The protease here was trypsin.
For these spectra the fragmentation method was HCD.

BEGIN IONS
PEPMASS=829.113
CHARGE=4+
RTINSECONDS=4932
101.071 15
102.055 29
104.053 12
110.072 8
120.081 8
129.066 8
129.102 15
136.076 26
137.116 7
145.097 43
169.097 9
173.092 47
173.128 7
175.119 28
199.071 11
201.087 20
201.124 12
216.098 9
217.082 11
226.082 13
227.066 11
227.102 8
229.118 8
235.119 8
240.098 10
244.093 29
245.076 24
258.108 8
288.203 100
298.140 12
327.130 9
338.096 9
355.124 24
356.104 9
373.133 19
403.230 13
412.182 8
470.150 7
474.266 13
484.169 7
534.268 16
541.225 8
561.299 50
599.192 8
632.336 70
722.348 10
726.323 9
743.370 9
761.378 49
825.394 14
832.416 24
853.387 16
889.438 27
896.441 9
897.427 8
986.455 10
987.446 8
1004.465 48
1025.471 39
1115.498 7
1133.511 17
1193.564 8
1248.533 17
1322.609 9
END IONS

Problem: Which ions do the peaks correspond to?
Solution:
- y1 +R, 175.119
- y2 +L, 288.203
- y3 +D, 403.230
- y4 +A, 474.266
- y5 +S, 561.299
- y6 +A, 632.336
- y7 +E, 761.378
- y8 +A, 832.416
- y9 +G, 889.438
- y10 +N[+0.9840], 1004.465
- y11 +E, 1133.511
- y12 +D, 1248.533
- b2 +TA, 173.092
- b7, 726.323
- b8 +V, 825.394
- b10 +AE, 1025.471
- b12 +PA, 1193.564
- b13 +E, 1322.609
- y7-18, 743.370
- y10-18, 986.455
- y10-17, 987.446
- y11-18, 1115.498
- a2, 145.097
- internal GA, 129.066
- internal PA, 169.097
- internal AE, 201.087
- internal DL-28, 201.124
- internal EN-28, 216.098
- internal DE-28, 217.082
- internal EN-18, 226.082
- internal DE-18, 227.066
- internal EP, 227.102
- internal DL, 229.118
- internal PH, 235.119
- internal EQ-18, 240.098
- internal EN, 244.093
- internal DE, 245.076
- internal EQ, 258.108
- internal AEP, 298.140
- internal ENE-18, 355.124
- internal ENE, 373.133
- internal PAEN, 412.182
- internal PHVAE, 534.268
- internal PAENE, 541.225
- Imm-Q, 101.071
- Imm-E, 102.055
- Imm-M, 104.053
- Imm-H, 110.072

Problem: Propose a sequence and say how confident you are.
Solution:
1. TAMSTPHVAEPAENEQDEQDEN[+0.9840]GAEASADLR: 99%

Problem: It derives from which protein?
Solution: Moesin (MSN, P26038), residues 465 to 495.

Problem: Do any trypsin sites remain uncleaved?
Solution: No missed sites.